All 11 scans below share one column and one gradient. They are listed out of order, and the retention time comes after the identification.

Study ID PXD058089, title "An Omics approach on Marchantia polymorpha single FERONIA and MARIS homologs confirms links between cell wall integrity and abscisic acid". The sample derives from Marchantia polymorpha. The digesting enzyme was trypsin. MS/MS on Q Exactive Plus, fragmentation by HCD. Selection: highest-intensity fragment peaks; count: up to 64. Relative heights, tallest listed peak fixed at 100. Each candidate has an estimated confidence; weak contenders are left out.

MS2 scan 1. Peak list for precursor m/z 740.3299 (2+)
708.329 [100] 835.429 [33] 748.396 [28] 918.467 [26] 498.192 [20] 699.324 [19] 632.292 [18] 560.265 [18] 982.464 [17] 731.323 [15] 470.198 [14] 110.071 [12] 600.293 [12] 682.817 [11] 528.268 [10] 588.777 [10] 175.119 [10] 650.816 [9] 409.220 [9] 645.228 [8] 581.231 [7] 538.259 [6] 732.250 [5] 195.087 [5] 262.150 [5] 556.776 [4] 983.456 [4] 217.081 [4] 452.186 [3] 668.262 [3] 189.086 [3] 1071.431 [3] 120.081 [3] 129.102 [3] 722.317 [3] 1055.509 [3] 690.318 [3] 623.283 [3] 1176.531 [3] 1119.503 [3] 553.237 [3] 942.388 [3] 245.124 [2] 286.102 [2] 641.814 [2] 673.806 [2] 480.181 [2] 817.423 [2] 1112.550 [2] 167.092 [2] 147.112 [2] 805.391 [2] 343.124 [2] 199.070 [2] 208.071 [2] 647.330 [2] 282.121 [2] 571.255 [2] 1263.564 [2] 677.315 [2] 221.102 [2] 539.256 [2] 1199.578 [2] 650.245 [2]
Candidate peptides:
* DTSGHM[Oxidation]SPIEFSR, probability 99%
Identified fragments:
110.071: immonium H
120.081: immonium F
167.092: int. GH-CO
175.119: y1+
189.086: a2+
195.087: int. GH
199.070: b2-H2O+
217.081: b2+
245.124: y2-NH3+
262.150: y2+
286.102: b3-H2O+
343.124: b4-H2O+
409.220: y3+
470.198: a5+
480.181: b5-H2O+
498.192: b5+
528.268: y9-CH4SO++
538.259: y4+
556.776: y10-CH4SO++
560.265: y9++
581.231: b6-CH4SO+
588.777: y10++
600.293: y11-CH4SO++
623.283: y11-H2O++
632.292: y11++
645.228: b6+
650.816: y12-CH4SO++
668.262: b7-CH4SO+
673.806: y12-H2O++
682.817: y12++
708.329: prec-CH4SO++
731.323: prec-H2O++
732.250: b7+
748.396: y6+
817.423: y7-H2O+
835.429: y7+
918.467: y8-CH4SO+
942.388: b9+
982.464: y8+
1071.431: b10+
1112.550: y10-CH4SO+
1176.531: y10+
1199.578: y11-CH4SO+
1263.564: y11+
Eluted at 45.0 min

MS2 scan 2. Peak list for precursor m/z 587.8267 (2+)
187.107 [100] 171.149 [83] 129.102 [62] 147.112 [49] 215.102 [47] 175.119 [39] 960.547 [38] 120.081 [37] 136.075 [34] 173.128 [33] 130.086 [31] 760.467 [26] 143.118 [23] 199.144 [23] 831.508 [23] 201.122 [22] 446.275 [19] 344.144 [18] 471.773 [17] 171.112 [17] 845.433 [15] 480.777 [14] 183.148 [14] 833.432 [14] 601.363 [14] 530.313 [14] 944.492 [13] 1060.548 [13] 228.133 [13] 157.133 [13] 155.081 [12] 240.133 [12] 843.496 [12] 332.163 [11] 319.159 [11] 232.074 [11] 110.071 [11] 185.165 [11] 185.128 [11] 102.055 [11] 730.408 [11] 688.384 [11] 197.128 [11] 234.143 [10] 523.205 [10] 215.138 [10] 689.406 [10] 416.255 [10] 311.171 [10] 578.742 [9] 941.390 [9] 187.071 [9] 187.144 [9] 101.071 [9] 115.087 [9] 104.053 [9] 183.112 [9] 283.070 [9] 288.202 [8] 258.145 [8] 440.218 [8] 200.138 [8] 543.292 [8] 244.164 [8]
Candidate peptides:
* DVEASVKWLK, probability 99%
Identified fragments:
102.055: immonium E
129.102: y1-H2O+
130.086: y1-NH3+
147.112: y1+
187.107: a2+
215.102: b2+
240.133: int. ASV-H2O
258.145: int. ASV
344.144: b3+
416.255: y7++
446.275: y3+
471.773: y8-H2O++
480.777: y8++
530.313: y9++
760.467: y6+
831.508: y7+
960.547: y8+
Eluted at 64.8 min

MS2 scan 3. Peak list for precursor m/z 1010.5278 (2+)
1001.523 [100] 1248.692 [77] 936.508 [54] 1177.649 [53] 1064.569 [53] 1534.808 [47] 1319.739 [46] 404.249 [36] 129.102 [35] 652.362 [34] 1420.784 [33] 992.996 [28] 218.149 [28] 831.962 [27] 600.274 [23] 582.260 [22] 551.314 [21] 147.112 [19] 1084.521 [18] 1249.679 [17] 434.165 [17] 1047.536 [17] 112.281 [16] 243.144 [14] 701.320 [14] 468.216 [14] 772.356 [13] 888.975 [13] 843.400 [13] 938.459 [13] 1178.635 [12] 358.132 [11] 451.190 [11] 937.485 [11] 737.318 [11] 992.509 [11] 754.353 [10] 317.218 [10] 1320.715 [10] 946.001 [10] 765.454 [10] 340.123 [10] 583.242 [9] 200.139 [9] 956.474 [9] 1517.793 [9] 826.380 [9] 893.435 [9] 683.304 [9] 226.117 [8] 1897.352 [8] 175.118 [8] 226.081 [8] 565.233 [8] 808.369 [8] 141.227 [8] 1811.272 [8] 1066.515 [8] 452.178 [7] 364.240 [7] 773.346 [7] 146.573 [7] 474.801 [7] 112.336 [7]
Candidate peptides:
* ENNKNTAALQGNITFSVAK, probability 99%
Identified fragments:
129.102: y1-H2O+
147.112: y1+
200.139: y2-H2O+
218.149: y2+
226.081: b2-H2O+
243.144: int. NK
317.218: y3+
340.123: b3-H2O+
358.132: b3+
404.249: y4+
468.216: b4-H2O+
551.314: y5+
582.260: b5-H2O+
583.242: b5-NH3+
600.274: b5+
652.362: y6+
683.304: b6-H2O+
701.320: b6+
754.353: b7-H2O+
765.454: y7+
772.356: b7+
826.380: b8-NH3+
831.962: y16++
843.400: b8+
888.975: y17++
893.435: b17-NH3++
936.508: y9+
937.485: b18++
938.459: b9-H2O+
946.001: y18++
956.474: b9+
1001.523: prec-H2O++
1047.536: y10-NH3+
1064.569: y10+
1066.515: b10-H2O+
1084.521: b10+
1177.649: y11+
1248.692: y12+
1319.739: y13+
1420.784: y14+
1517.793: y15-NH3+
1534.808: y15+
Eluted at 64.7 min

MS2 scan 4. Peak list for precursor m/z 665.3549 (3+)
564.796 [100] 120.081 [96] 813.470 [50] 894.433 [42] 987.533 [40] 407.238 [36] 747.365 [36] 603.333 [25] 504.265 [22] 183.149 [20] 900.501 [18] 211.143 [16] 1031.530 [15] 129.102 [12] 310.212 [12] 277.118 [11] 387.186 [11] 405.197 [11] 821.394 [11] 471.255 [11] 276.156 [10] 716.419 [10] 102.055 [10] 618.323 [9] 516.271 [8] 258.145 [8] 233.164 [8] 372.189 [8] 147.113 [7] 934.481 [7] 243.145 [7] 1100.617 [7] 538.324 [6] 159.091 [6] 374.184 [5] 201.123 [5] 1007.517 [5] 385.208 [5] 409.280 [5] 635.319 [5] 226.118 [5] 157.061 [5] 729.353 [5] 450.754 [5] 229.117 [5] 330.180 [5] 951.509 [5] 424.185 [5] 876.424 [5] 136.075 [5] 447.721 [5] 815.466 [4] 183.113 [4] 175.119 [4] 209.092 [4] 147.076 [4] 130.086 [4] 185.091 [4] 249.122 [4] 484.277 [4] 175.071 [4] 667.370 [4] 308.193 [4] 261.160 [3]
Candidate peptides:
* NKEVFEFLSSPIVVEEK, probability 99%
Identified fragments:
102.055: immonium E
120.081: immonium F
129.102: y1-H2O+
130.086: y1-NH3+
147.076: int. SS-CO
147.113: y1+
157.061: int. SS-H2O
175.071: int. SS
183.113: int. LS-H2O
183.149: int. PI-CO
185.091: int. SP
201.123: int. LS
211.143: int. PI
226.118: b2-NH3+
229.117: int. EV
233.164: int. FL-CO
243.145: b2+
249.122: int. FE-CO
258.145: y2-H2O+
261.160: int. FL
276.156: y2+
277.118: int. FE
310.212: int. PIV
372.189: b3+
374.184: b6++
385.208: int. LSSP
387.186: y3-H2O+
405.197: y3+
407.238: y7++
409.280: int. PIVV
424.185: int. FEF
447.721: b7++
450.754: y8++
471.255: b4+
504.265: y4+
538.324: int. PIVVE
603.333: y5+
618.323: b5+
716.419: y6+
729.353: b6-H2O+
747.365: b6+
813.470: y7+
876.424: b7-H2O+
894.433: b7+
900.501: y8+
987.533: y9+
1007.517: b8+
1100.617: y10+
Probably co-isolated: SDPPIWSEIMR, charge 2, m/z 665.83; its peaks: y1+ 175.119, y5+ 635.319, y6+ 821.394, y7+ 934.481, y8+ 1031.530
Eluted at 85.8 min

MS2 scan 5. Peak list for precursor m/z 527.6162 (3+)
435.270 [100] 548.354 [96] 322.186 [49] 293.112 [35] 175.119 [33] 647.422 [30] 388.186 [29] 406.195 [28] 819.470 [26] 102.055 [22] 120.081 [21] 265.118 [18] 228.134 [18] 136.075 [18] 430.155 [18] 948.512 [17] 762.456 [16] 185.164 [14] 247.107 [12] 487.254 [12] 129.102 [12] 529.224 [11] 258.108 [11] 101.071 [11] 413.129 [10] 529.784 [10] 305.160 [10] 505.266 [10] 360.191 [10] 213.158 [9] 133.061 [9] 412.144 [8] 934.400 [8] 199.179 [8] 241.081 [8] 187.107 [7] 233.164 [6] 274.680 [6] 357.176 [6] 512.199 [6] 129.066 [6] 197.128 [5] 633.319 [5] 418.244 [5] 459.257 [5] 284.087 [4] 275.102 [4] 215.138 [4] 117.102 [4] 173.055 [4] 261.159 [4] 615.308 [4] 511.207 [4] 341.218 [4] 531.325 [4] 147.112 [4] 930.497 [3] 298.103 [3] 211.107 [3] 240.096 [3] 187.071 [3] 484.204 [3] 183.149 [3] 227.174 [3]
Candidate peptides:
* EYIVQEGDVLLFR, probability 99%
Identified fragments:
101.071: immonium Q
102.055: a1+
120.081: immonium F
136.075: immonium Y
173.055: int. GD
175.119: y1+
185.164: int. IV-CO
187.071: int. EG
199.179: int. LL-CO
213.158: int. IV
227.174: int. LL
228.134: int. VQ
233.164: int. LF-CO
240.096: int. QE-H2O
258.108: int. QE
261.159: int. LF
265.118: a2+
274.680: y4++
275.102: b2-H2O+
293.112: b2+
305.160: y2-NH3+
322.186: y2+
341.218: int. IVQ
357.176: int. VQE
388.186: b3-H2O+
406.195: b3+
418.244: y3-NH3+
430.155: int. QEGD
435.270: y3+
487.254: b4-H2O+
505.266: b4+
529.784: y9-H2O++
531.325: y4-NH3+
548.354: y4+
615.308: b5-H2O+
633.319: b5+
647.422: y5+
819.470: y7+
930.497: y8-H2O+
948.512: y8+
Eluted at 87.3 min

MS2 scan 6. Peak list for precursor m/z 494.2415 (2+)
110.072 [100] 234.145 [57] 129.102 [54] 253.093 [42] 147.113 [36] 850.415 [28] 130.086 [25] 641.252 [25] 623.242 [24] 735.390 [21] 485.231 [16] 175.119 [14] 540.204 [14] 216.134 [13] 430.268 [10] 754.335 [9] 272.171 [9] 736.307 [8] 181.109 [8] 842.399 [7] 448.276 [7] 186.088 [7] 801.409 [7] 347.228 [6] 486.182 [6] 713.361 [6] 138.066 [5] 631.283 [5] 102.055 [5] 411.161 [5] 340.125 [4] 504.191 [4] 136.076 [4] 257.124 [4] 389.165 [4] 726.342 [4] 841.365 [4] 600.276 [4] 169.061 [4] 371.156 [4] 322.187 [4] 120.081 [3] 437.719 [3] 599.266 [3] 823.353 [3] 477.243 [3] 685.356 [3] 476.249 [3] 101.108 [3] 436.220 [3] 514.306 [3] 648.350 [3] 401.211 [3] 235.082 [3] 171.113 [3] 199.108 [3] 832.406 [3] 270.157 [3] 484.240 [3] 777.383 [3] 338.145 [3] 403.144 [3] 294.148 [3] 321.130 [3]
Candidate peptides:
* HDSAETISK, probability 99%
Identified fragments:
101.108: immonium K
102.055: immonium E
110.072: immonium H
129.102: y1-H2O+
130.086: y1-NH3+
147.113: y1+
216.134: y2-H2O+
234.145: y2+
235.082: b2-H2O+
253.093: b2+
321.130: b6++
340.125: b3+
347.228: y3+
389.165: int. SAET
403.144: int. DSAE
411.161: b4+
430.268: y4-H2O+
448.276: y4+
485.231: prec-H2O++
540.204: b5+
623.242: b6-H2O+
641.252: b6+
648.350: y6+
726.342: a7+
735.390: y7+
754.335: b7+
823.353: b8-H2O+
832.406: y8-H2O+
841.365: b8+
850.415: y8+
Eluted at 5.8 min

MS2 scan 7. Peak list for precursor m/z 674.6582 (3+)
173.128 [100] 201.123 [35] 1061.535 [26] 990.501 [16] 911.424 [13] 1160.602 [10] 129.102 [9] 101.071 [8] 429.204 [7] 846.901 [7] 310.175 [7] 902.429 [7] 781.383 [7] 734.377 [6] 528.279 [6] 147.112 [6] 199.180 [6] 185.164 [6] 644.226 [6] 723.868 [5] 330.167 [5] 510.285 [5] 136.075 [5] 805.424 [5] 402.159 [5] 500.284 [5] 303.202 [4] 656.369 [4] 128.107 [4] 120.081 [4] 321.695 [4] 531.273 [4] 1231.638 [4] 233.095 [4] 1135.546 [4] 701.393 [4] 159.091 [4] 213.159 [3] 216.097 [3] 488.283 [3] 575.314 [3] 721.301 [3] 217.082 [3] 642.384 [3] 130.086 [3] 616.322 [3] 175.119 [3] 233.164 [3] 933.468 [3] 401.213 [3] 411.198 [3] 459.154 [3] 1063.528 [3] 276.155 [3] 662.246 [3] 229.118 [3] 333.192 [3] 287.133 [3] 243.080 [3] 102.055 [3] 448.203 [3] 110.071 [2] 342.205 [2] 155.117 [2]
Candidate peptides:
* TVEMDTNAVAGQASHSLYK, probability 99%
Identified fragments:
101.071: immonium Q
102.055: immonium E
110.071: immonium H
129.102: y1-H2O+
130.086: y1-NH3+
136.075: immonium Y
147.112: y1+
173.128: a2+
201.123: b2+
216.097: int. TN
217.082: int. DT
229.118: int. VE
287.133: int. TNA
310.175: y2+
330.167: b3+
402.159: int. DTNA
510.285: y4+
531.273: y10++
616.322: y12++
723.868: y14++
734.377: y6+
781.383: y15++
805.424: y7+
846.901: y16++
911.424: y17++
933.468: y8+
990.501: y9+
1061.535: y10+
1160.602: y11+
1231.638: y12+
Eluted at 63.8 min

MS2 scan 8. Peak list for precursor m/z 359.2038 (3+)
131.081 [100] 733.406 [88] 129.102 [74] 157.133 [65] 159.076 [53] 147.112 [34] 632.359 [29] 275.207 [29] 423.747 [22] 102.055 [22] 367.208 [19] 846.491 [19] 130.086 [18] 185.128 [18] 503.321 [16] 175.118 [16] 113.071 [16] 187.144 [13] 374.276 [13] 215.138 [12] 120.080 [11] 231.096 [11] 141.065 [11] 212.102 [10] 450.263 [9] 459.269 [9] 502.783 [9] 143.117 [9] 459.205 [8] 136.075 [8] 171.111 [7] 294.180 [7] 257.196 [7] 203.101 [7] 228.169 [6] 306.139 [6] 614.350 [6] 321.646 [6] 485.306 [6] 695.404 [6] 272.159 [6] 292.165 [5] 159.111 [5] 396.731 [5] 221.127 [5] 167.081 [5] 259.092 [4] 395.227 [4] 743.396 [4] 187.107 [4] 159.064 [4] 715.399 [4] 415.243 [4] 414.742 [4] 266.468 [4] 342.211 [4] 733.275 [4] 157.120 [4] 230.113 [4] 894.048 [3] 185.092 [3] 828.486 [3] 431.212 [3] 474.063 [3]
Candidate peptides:
* ASALTEEVKK, probability 99%
Identified fragments:
102.055: immonium E
129.102: y1-H2O+
130.086: y1-NH3+
131.081: a2+
141.065: b2-H2O+
147.112: y1+
157.133: int. AL-CO
159.076: b2+
185.128: int. AL
187.144: int. LT-CO
203.101: int. TE-CO
212.102: b3-H2O+
215.138: int. LT
228.169: int. VK
230.113: b3+
231.096: int. TE
257.196: y2-H2O+
259.092: int. EE
272.159: int. SAL
275.207: y2+
367.208: y6++
374.276: y3+
414.742: y7-H2O++
415.243: y7-H2O++ isotope
423.747: y7++
450.263: y8-H2O++
459.205: int. TEEV
459.269: y8++
485.306: y4-H2O+
502.783: y9++
503.321: y4+
614.350: y5-H2O+
632.359: y5+
715.399: y6-H2O+
733.406: y6+
828.486: y7-H2O+
846.491: y7+
Eluted at 21.9 min

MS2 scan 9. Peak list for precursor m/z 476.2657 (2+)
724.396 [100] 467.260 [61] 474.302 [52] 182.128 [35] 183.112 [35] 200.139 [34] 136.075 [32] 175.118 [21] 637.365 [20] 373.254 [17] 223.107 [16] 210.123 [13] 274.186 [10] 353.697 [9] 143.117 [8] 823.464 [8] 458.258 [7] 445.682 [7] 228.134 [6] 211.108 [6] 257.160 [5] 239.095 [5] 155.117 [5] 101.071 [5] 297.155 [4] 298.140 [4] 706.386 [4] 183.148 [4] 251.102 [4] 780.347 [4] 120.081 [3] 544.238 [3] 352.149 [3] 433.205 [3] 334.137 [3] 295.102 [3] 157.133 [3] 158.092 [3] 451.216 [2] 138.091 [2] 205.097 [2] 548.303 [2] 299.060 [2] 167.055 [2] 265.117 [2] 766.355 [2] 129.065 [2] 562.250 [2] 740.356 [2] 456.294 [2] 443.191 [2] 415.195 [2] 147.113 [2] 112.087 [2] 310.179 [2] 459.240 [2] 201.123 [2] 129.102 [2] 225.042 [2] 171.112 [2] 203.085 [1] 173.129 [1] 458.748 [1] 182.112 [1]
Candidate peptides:
* QVSYTVVR, probability 99%
Identified fragments:
101.071: a1+
112.087: immonium R-NH3
136.075: immonium Y
158.092: y1-NH3+
173.129: int. TV-CO
175.118: y1+
183.112: int. TV-H2O
200.139: a2+
201.123: int. TV
210.123: b2-H2O+
211.108: b2-NH3+
223.107: int. SY-CO
228.134: b2+
251.102: int. SY
257.160: y2-NH3+
265.117: int. YT
274.186: y2+
297.155: b3-H2O+
298.140: b3-NH3+
310.179: y5-H2O++
334.137: int. SYT-H2O
352.149: int. SYT
353.697: y6-H2O++
373.254: y3+
451.216: int. VSYT
456.294: y4-H2O+
467.260: prec-H2O++
474.302: y4+
562.250: b5-NH3+
637.365: y5+
706.386: y6-H2O+
724.396: y6+
823.464: y7+
Eluted at 37.2 min

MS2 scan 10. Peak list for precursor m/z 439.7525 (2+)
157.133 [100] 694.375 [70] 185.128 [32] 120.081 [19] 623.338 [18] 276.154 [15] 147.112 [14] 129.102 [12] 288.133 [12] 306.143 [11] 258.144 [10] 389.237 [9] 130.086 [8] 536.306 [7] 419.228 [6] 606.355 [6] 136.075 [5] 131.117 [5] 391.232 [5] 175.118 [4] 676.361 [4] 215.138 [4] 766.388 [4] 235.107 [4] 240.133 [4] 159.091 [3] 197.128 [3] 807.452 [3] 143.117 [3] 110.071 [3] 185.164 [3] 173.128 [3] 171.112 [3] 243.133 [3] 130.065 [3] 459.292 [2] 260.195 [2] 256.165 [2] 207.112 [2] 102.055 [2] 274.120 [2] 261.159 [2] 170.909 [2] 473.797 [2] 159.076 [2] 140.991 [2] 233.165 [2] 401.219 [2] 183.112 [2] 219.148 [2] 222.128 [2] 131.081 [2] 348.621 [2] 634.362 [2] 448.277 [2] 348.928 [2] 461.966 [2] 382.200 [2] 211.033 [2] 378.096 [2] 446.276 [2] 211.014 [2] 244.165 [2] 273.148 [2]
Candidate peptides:
* ALASFIEK, probability 99%
Identified fragments:
102.055: immonium E
120.081: immonium F
129.102: y1-H2O+
130.086: y1-NH3+
131.081: int. AS-CO
147.112: y1+
157.133: a2+
159.076: int. AS
185.128: b2+
207.112: int. SF-CO
215.138: int. IE-CO
233.165: int. FI-CO
235.107: int. SF
243.133: int. IE
256.165: b3+
258.144: y2-H2O+
261.159: int. FI
276.154: y2+
288.133: int. ASF-H2O
306.143: int. ASF
389.237: y3+
419.228: int. LASF
536.306: y4+
623.338: y5+
676.361: y6-H2O+
694.375: y6+
807.452: y7+
Eluted at 58.3 min

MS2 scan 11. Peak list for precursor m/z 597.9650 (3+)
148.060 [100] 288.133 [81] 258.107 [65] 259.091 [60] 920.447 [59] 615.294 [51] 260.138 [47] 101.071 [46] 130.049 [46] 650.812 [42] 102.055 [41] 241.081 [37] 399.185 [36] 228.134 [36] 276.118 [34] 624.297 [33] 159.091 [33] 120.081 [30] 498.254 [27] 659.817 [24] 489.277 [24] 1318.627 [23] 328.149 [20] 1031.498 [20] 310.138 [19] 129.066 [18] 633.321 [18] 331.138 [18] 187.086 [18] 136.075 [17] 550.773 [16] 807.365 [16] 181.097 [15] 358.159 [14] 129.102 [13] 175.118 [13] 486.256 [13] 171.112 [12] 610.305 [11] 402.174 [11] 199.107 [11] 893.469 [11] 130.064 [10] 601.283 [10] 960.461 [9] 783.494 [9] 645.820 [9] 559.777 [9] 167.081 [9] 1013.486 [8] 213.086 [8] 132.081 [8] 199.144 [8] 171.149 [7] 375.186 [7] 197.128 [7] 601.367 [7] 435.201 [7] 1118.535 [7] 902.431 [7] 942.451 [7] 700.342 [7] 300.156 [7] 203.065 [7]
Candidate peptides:
* TWFKDELPTEAVVQE, probability 99%
Identified fragments:
101.071: immonium Q
102.055: immonium E
120.081: immonium F
130.049: y1-H2O+
148.060: y1+
159.091: immonium W
171.112: int. AV
171.149: int. VV-CO
181.097: int. PT-H2O
199.107: int. PT
199.144: int. VV
228.134: int. VQ
258.107: y2-H2O+
259.091: y2-NH3+
260.138: a2+
276.118: y2+
288.133: b2+
300.156: int. EAV
310.138: int. PTE-H2O
328.149: int. PTE
358.159: y3-NH3+
375.186: y3+
399.185: int. PTEA
435.201: b3+
486.256: int. KDEL
498.254: int. PTEAV
550.773: b9-H2O++
559.777: b9++
615.294: b10-H2O++
624.297: b10++
650.812: b11-H2O++
659.817: b11++
700.342: b12-H2O++
807.365: b6+
902.431: b7-H2O+
920.447: b7+
1318.627: b11+
Eluted at 83.5 min